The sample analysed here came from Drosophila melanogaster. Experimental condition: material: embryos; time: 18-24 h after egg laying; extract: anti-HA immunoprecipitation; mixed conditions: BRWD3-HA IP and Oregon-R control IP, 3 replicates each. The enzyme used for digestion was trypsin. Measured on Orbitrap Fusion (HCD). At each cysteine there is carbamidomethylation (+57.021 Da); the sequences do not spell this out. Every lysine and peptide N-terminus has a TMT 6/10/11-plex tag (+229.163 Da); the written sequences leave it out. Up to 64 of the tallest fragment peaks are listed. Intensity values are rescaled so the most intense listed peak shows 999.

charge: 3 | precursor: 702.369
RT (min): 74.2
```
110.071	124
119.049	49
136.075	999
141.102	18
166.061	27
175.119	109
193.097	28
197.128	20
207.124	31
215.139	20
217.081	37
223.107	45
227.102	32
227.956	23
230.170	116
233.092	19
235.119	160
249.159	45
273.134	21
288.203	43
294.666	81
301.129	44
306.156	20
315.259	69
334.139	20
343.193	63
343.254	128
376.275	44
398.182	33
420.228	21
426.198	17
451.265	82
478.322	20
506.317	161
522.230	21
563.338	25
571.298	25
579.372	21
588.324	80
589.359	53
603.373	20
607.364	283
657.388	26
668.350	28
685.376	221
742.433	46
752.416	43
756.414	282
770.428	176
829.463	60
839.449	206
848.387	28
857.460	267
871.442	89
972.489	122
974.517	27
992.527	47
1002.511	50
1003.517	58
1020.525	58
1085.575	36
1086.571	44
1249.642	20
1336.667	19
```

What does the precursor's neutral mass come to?
The expression (m/z − 1.00728) × 3 evaluates to 2104.085 Da.

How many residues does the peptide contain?
Residues: 15.

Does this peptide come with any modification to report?
The answer is no.

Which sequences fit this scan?
1. IYTYSYLTDAPHYLR, probability 0.99

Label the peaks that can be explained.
{"136.075": "imm(Y)", "607.364": "b3", "756.414": "y6", "857.460": "b5", "685.376": "y5", "839.449": "b5-H2O", "770.428": "b4", "506.317": "b2", "235.119": "PH internal", "343.254": "b1", "110.071": "imm(H)", "972.489": "y8", "230.170": "cleaved tag", "175.119": "y1", "871.442": "y7", "451.265": "y3", "294.666": "y4++", "588.324": "y4", "315.259": "a1", "343.193": "y5++", "829.463": "a5", "1003.517": "b6-H2O 13C", "1020.525": "b6", "589.359": "b3-H2O", "1002.511": "b6-H2O", "992.527": "a6", "742.433": "a4", "301.129": "HY internal", "1086.571": "y9 13C", "288.203": "y2", "752.416": "b4-H2O", "217.081": "TD internal", "1085.575": "y9", "398.182": "PHY internal", "207.124": "PH-CO internal", "571.298": "y4-NH3", "273.134": "HY-CO internal", "579.372": "a3", "215.139": "LT internal", "197.128": "LT-H2O internal", "478.322": "a2", "306.156": "APH internal"}

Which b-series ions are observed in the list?
b1, b2, b3, b4, b5 and b6.

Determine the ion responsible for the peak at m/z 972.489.
The peak at m/z 972.489 is assigned to y8, which represents the last 8 residues (TDAPHYLR), charge 1+.

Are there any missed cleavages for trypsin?
The peptide contains none.

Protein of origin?
Uncoordinated 115a, isoform B (Unc-115a, E1JIH3), residues 411 to 425; it is shared, with other genes numbering 3.